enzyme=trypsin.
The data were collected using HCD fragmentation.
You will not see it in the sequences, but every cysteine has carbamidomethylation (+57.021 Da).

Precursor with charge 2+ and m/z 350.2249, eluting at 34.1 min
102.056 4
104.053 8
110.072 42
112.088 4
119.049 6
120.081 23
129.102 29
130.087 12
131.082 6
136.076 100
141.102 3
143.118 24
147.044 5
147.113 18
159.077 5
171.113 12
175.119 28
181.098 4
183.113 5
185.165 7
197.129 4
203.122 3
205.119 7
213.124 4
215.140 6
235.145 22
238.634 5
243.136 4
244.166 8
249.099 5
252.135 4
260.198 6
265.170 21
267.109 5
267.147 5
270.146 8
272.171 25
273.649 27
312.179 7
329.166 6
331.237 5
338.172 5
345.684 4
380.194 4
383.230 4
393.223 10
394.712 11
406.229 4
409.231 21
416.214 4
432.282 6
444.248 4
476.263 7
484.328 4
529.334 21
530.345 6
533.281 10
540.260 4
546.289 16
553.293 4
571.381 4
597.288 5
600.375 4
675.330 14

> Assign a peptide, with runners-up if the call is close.
VAPTALK (99%)

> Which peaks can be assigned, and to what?
129.10 y1-H2O, 143.12 a2, 529.33 y5, 265.17 y5++, 147.11 y1, 171.11 b2, 130.09 y1-NH3, 432.28 y4, 260.20 y2, 331.24 y3, 600.38 y6

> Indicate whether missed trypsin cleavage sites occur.
Zero missed sites.